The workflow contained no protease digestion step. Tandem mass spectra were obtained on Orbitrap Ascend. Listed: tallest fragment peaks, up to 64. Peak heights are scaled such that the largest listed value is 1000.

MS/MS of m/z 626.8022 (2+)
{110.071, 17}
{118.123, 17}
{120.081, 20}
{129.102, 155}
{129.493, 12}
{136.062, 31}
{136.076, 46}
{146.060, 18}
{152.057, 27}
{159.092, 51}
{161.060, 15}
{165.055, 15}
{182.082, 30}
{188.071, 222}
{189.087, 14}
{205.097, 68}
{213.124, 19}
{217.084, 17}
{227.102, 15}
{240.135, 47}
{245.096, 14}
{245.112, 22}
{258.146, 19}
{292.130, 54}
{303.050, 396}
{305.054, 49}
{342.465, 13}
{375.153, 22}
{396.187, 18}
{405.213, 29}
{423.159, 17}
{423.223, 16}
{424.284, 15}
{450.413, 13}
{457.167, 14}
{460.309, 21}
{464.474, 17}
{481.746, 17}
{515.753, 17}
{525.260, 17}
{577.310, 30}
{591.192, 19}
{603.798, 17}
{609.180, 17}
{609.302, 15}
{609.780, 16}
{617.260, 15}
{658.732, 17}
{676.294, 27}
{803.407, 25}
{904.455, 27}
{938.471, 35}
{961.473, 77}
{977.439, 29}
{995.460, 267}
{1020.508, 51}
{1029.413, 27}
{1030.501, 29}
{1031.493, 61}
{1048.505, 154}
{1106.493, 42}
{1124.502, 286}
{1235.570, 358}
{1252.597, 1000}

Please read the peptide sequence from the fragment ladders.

Precursor m/z 626.8022, charge 2+, neutral mass 1251.590 Da.

y-ion ladder, read starting at the C-terminus, from H2O plus a proton (19.018):
y1 205.097: +186.079 = W
y2 292.130: +87.033 = S
y(n) 676.294: +384.164 = residues not identified by this step
y(n) 995.460: +319.166 = a gap that could be R + Y
y(n) 1124.502: +129.042 = E
Difference between MH+ and the last y ion: 128.10 = K

Start at 1.007 (a proton) and follow the b series from the N-terminus:
b2 258.146: +257.139 = a gap that could be E + K, or R + T
b4 577.310: +319.164 = a gap that could be R + Y
b6 803.407: +226.097 = a gap that could be E + P
b7 904.455: +101.048 = T
b8 961.473: +57.018 = G
b9 1048.505: +87.032 = S
Going from the last b ion to the whole peptide (MH+ minus water): 186.08 = W

That gives KE{319.164}{226.097}TGSW; these steps do not settle the rest.

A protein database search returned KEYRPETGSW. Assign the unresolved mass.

319.164 = YR (calculated 319.164)
226.097 = PE (calculated 226.095)
Calculated mass 1251.588 Da; observed 1251.590 Da.

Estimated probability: 99%
Fragment assignments:
205.10	y1
292.13	y2
676.29	y6
995.46	y8
1124.50	y9
258.15	b2
577.31	b4
803.41	b6
904.46	b7
961.47	b8
1048.51	b9
1106.49	y9-H2O
240.14	b2-H2O
1030.50	b9-H2O
515.75	b9-H2O(2+)
1020.51	a9
1252.60	prec
375.15	int. ETGS
136.08	imm Y
159.09	imm W